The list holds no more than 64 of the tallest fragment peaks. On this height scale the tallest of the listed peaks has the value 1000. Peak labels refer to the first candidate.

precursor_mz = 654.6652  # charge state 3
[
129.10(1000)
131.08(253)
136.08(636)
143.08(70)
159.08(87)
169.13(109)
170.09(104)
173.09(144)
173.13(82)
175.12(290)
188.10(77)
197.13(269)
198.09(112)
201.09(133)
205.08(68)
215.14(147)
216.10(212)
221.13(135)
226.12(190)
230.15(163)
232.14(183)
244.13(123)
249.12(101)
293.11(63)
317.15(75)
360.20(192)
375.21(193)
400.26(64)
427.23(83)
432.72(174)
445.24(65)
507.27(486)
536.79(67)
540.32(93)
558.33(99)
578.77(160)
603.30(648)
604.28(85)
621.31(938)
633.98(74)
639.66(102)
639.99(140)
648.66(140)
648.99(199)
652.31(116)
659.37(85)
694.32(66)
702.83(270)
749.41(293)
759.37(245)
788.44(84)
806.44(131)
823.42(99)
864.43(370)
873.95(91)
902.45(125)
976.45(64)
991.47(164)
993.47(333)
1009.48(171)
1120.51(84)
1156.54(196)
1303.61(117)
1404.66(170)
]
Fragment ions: 175.12 is y(1) +R, 232.14 is y(2) +G, 360.20 is y(3) +Q, 507.27 is y(4) +F, 621.31 is y(5) +N, 749.41 is y(6) +K, 375.21 is y(6)++, 864.43 is y(7) +D, 432.72 is y(7)++, 993.47 is y(8) +E, 1156.54 is y(9) +Y, 578.77 is y(9)++, 1303.61 is y(10) +F, 652.31 is y(10)++, 1404.66 is y(11) +T, 702.83 is y(11)++, 759.37 is y(12)++ +I, 823.42 is y(13)++ +K, 873.95 is y(14)++ +T, 902.45 is y(15)++ +G, 159.08 is b(1) +(cam)-T, 216.10 is b(2) +G, 317.15 is b(3) +T, 445.24 is b(4) +K, 558.33 is b(5) +I, 659.37 is b(6) +T, 806.44 is b(7) +F, 604.28 is y(5)-NH3, 976.45 is y(8)-NH3, 694.32 is y(11)-NH3++, 198.09 is b(2)-H2O, 427.23 is b(4)-H2O, 540.32 is b(5)-H2O, 788.44 is b(7)-H2O, 131.08 is a(1), 188.10 is a(2), 648.66 is precursor-H2O+++, 648.99 is precursor-NH3+++, 197.13 is internal IT-H2O, 215.14 is internal IT, 221.13 is internal TF-CO, 230.15 is internal TK, 244.13 is internal DK, 249.12 is internal TF, 293.11 is internal YE, 400.26 is internal GTKI, 136.08 is Imm-Y
Top candidate: (cam)-TGTKITFYEDKNFQGR (0.90)
PTMs: carbamidomethylation on the N-terminus
Monoisotopic mass: 1960.9643 Da
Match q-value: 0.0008
Species: Homo sapiens
Stretches of unproven order: none

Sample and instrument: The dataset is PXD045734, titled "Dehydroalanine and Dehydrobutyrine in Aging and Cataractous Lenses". The analysed material came from Homo sapiens. Conditions of this sample: material: lens fiber cells; extract: urea-insoluble fraction; lens region: outer nucleus. Digestion of the proteins employed trypsin. Acquisition: HCD on Q Exactive.